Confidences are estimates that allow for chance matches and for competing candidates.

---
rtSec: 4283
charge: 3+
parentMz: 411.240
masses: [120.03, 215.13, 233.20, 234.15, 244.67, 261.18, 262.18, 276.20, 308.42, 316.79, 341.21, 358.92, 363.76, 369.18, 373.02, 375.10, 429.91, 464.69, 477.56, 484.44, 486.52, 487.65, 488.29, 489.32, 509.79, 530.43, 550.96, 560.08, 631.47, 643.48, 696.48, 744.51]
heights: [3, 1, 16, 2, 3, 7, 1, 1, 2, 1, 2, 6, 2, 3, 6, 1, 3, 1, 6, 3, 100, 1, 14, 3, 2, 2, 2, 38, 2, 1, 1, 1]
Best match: LFIRITPDKE
ID confidence: 99%
Modified residues: none | Chemical formula: C57H94N14O16 | Calculated monoisotopic mass: 1230.6972 Da | Share of listed intensity explained: 83% | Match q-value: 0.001 | Source protein: Heat shock protein 90 homolog (swo1, P41887) | Species: Schizosaccharomyces pombe | Cleavage: one end was not made by the enzyme | Residues the ladder does not order: P7-E10
Fragment matches:
mz,ion
120.03,imm F
233.20,a2
244.67,y4^2+
261.18,b2
363.76,b6-H2O^2+
429.91,y7^2+
477.56,y8-H2O^2+
486.52,y8^2+
488.29,y4
489.32,y4 M+1
530.43,b4
560.08,y9^2+
643.48,b5
744.51,b6

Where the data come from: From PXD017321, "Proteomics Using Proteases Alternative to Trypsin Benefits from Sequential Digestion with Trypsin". The origin of the sample is Schizosaccharomyces pombe OY26. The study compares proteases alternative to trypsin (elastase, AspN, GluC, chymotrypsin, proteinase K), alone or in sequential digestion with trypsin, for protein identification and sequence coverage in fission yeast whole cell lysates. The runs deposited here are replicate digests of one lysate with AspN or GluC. Sample conditions: strain: oy26; material: whole cell lysate; extract: in-gel digest with GluC. Digestion enzyme: Glu-C. How were the spectra acquired? On LTQ Orbitrap Elite, using CID. Fragment tolerance: 0.5 m/z.